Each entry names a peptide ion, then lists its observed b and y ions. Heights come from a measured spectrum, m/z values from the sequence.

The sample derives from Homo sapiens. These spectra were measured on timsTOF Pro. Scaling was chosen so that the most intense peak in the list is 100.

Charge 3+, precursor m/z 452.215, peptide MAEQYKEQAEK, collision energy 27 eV
> 276.155;48% y2
> 332.127;73% b3
> 347.193;69% y3
> 475.251;87% y4
> 512.259;74% y8++
> 576.780;100% y9++
> 604.294;83% y5
> 612.299;88% y10++
> 623.249;16% b5
> 732.389;65% y6
> 895.452;54% y7
> 1023.511;59% y8

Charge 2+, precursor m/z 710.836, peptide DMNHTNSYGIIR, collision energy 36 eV
> 498.177;92% b4
> 599.224;37% b5
> 800.299;59% b7
> 822.447;56% y7
> 923.495;100% y8
> 1174.596;86% y10

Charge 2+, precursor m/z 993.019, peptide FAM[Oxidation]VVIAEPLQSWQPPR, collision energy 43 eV
> 564.285;85% b5
> 677.369;100% b6
> 683.362;40% y5
> 748.406;49% b7
> 770.394;19% y6
> 877.449;62% b8
> 974.502;53% b9
> 1011.537;51% y8
> 1237.632;39% y10
> 1308.670;40% y11

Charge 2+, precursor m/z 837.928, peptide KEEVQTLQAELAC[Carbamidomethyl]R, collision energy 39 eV
> 648.313;55% y5
> 719.350;100% y6
> 828.446;53% b7
> 847.409;78% y7
> 1189.599;71% y10
> 1288.668;93% y11

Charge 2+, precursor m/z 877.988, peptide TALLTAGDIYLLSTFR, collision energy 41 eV
> 510.267;88% y4
> 623.351;38% y5
> 628.366;100% b7
> 736.435;89% y6
> 1184.631;83% y10
> 1255.668;59% y11

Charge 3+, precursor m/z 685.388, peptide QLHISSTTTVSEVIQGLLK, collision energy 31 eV
> 430.302;70% y4
> 558.361;67% y5
> 671.445;53% y6
> 692.359;89% b13++
> 767.405;100% b7
> 770.513;62% y7
> 812.931;67% b15++
> 899.556;43% y8
> 969.500;67% b9
> 986.588;89% y9
> 1085.656;20% y10
> 1287.752;38% y12

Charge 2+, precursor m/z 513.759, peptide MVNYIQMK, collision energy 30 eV
> 278.153;53% y2
> 345.159;44% b3
> 519.296;40% y4
> 682.359;64% y5
> 796.402;100% y6
> 895.471;47% y7

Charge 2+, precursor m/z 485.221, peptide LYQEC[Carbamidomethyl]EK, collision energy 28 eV
> 277.155;47% b2
> 436.186;32% y3
> 534.256;9% b4
> 565.229;28% y4
> 693.287;100% y5
> 694.286;52% b5
> 823.329;4% b6
> 856.351;42% y6